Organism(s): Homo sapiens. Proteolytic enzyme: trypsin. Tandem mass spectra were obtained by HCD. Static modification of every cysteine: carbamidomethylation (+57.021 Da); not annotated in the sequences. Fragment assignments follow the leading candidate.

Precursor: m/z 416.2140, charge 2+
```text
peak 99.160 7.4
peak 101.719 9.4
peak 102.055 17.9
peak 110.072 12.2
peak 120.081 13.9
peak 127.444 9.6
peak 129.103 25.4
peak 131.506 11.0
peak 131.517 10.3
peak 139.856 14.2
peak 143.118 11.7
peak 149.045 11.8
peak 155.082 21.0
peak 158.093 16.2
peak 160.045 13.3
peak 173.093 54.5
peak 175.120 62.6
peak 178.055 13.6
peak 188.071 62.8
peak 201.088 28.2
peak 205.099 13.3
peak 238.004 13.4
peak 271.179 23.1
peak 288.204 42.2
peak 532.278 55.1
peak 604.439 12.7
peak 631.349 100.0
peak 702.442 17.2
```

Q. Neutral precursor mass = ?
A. From (m/z − 1.00728) × 2 we get 830.413 Da.

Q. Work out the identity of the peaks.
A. 175.120 = y1; 288.204 = y2; 532.278 = y4; 631.349 = y5; 201.088 = b2; 158.093 = y1-NH3; 271.179 = y2-NH3; 173.093 = a2; 102.055 = imm E

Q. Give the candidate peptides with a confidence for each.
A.
  AEVDELR (confidence 90%)

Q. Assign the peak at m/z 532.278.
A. m/z 532.278 is y4: the last 4 residues (DELR), charge 1+.

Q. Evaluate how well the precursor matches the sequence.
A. Computed m/z 416.2140, giving +0.1 ppm error.